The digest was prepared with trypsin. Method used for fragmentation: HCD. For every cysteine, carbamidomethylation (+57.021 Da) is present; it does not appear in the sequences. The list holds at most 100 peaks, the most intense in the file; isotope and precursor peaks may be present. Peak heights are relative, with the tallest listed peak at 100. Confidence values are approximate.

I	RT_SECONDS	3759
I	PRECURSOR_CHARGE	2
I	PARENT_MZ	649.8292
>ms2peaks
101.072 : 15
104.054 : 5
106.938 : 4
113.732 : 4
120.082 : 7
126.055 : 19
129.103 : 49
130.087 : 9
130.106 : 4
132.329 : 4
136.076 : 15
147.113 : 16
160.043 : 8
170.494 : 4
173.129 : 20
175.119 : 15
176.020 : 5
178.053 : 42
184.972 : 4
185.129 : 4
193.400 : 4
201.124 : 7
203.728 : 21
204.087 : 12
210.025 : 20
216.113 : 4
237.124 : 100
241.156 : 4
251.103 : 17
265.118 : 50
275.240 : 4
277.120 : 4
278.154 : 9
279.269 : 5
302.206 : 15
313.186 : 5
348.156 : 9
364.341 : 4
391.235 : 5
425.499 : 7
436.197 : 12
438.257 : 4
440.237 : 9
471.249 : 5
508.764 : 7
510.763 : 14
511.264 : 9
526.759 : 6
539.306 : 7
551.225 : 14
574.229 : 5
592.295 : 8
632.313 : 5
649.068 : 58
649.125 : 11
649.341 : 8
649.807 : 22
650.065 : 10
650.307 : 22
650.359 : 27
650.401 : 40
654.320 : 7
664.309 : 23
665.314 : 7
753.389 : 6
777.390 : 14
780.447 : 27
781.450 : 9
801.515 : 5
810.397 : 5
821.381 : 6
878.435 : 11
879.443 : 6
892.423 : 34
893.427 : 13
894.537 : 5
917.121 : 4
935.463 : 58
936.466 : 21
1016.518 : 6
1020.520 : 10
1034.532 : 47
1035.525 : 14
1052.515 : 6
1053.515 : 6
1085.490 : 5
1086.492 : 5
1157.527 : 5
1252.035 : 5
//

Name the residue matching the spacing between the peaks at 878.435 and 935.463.
The spacing of 57.028 matches glycine (G), whose residue mass is 57.021.

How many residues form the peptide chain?
The peptide has 11 residues.

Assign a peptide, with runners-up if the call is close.
TYVGTLLDCTR, probability 90%

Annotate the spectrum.
175.119 = y(1) | 436.197 = y(3) | 551.225 = y(4) | 664.309 = y(5) | 777.390 = y(6) | 878.435 = y(7) | 935.463 = y(8) | 1034.532 = y(9) | 265.118 = b(2) | 1016.518 = y(9)-H2O | 508.764 = y(9)-H2O 2+ | 237.124 = a(2) | 136.076 = imm Y | 665.314 = y(5) M+1 | 879.443 = y(7) M+1 | 936.466 = y(8) M+1

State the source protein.
Zinc finger protein 609 (ZNF609, O15014), residues 337 to 347.

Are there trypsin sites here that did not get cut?
Zero.